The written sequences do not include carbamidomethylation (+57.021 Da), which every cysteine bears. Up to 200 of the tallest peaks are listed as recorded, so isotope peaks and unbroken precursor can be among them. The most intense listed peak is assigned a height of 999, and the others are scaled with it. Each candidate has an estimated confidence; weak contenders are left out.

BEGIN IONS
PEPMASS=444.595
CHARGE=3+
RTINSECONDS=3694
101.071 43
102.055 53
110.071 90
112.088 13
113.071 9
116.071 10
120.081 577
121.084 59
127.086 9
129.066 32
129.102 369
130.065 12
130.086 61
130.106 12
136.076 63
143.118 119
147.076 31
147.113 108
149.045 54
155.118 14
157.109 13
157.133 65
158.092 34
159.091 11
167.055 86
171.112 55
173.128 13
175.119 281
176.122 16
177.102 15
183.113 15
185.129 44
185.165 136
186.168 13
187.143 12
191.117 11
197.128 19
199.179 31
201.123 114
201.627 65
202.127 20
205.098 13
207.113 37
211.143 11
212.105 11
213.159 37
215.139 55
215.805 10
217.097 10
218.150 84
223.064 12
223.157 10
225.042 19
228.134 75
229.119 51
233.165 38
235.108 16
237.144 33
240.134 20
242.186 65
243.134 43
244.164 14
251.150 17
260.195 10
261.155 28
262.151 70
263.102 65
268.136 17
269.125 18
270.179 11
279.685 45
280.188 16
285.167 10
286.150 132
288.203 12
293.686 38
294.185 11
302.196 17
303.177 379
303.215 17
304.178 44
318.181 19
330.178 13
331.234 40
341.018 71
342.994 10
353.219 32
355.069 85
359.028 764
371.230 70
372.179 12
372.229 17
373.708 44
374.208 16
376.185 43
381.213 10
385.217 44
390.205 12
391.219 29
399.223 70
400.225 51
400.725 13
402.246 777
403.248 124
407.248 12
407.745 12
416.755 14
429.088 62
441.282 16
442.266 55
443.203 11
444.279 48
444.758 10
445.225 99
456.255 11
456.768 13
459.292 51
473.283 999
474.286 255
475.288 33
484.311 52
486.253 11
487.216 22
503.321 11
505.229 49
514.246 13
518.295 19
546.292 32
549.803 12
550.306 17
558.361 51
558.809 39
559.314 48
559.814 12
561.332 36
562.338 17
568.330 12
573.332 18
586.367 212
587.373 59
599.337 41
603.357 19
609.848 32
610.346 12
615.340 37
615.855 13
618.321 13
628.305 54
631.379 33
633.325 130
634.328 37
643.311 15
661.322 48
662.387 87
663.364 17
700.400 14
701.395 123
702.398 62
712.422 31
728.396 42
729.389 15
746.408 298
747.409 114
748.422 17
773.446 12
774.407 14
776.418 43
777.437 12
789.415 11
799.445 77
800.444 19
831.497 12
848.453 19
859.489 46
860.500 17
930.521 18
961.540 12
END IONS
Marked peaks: 175.119 is y(1), 303.177 is y(2), 402.246 is y(3), 473.283 is y(4), 237.144 is y(4)(2+), 586.367 is y(5), 293.686 is y(5)(2+), 701.395 is y(6), 848.453 is y(7), 961.540 is y(8), 609.848 is y(10)(2+), 242.186 is b(2), 371.230 is b(3), 484.311 is b(4), 631.379 is b(5), 746.408 is b(6), 373.708 is b(6)(2+), 859.489 is b(7), 930.521 is b(8), 157.109 is y(1)-18, 158.092 is y(1)-17, 285.167 is y(2)-18, 286.150 is y(2)-17, 385.217 is y(3)-17, 456.255 is y(4)-17, 353.219 is b(3)-18, 728.396 is b(6)-18, 729.389 is b(6)-17, 456.768 is b(8)-18(2+), 831.497 is a(7), 143.118 is int. AV-28, 157.133 is int. LA-28, 171.112 is int. AV, 185.129 is int. LA, 201.123 is int. DL-28, 215.139 is int. EL-28, 228.134 is int. VQ, 229.119 is int. DL, 235.108 is int. FD-28, 243.134 is int. EL, 263.102 is int. FD, 376.185 is int. LFD, 390.205 is int. ELF, 399.223 is int. DLAV, 505.229 is int. ELFD, 518.295 is int. KELF, 101.071 is imm Q, 102.055 is imm E, 112.088 is imm R-17, 120.081 is imm F, 121.084 is imm F isotope, 176.122 is y(1) isotope, 202.127 is int. DL-28 isotope, 294.185 is y(5)(2+) isotope, 304.178 is y(2) isotope, 374.208 is b(6)(2+) isotope, 403.248 is y(3) isotope, 474.286 is y(4) isotope, 475.288 is y(4) 2nd isotope, 587.373 is y(5) isotope, 610.346 is y(10)(2+) isotope, 702.398 is y(6) isotope, 747.409 is b(6) isotope, 860.500 is b(7) isotope
Sequences that fit: {"IKELFDLAVQR": 0.99}
Calculated monoisotopic mass: 1330.7609 Da
Share of listed intensity explained: 58%
Bonds covered: 10 of 10
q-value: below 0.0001
Observed mass: 1330.763 Da
Order not shown by the fragments: none

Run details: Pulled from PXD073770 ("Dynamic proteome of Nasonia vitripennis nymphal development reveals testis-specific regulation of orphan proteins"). The sample under study is from Nasonia vitripennis. The digestion used trypsin. The instrument used was Q Exactive HF.